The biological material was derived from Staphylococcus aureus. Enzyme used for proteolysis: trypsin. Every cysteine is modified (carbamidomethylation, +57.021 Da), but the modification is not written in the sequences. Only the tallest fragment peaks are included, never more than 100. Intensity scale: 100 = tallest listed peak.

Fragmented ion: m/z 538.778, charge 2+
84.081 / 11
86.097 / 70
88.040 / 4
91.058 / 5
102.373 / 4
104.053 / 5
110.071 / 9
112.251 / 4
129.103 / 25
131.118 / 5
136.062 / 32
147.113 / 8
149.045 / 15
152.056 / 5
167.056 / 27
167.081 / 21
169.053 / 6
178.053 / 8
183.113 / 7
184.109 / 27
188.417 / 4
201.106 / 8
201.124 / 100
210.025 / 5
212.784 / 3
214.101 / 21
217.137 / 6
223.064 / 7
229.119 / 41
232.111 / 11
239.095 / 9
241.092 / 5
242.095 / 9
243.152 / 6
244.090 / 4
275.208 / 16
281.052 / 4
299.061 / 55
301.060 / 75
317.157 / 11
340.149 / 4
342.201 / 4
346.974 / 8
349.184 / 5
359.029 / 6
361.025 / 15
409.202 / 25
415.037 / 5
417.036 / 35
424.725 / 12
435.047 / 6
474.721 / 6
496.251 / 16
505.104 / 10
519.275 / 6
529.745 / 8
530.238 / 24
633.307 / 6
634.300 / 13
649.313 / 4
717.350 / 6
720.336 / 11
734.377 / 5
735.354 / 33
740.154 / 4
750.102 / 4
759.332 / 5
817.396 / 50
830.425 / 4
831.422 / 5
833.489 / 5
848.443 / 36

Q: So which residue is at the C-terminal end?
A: Lysine [K].

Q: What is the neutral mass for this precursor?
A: Neutral mass: 1075.541 Da; formula: (m/z − 1.00728) × 2.

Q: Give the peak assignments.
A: 147.113 (y1 +K), 275.208 (y2 +K), 519.275 (y4 +ED), 634.300 (y5 +D), 735.354 (y6 +T), 848.443 (y7 +I), 424.725 (y7(2+)), 229.119 (b2 +DI), 342.201 (b3 +I), 129.103 (y1-H2O), 717.350 (y6-H2O), 830.425 (y7-H2O), 831.422 (y7-NH3), 88.040 (a1), 201.124 (a2), 84.081 (K-NH3 immonium), 86.097 (L/I immonium)

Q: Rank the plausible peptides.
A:
* DIITDEDKK	99%
Looks chimeric with: QMPSHFSSR, charge 2, m/z 538.75; its peaks: 349.184 (y3), 496.251 (y4), 633.307 (y5), 817.396 (y7)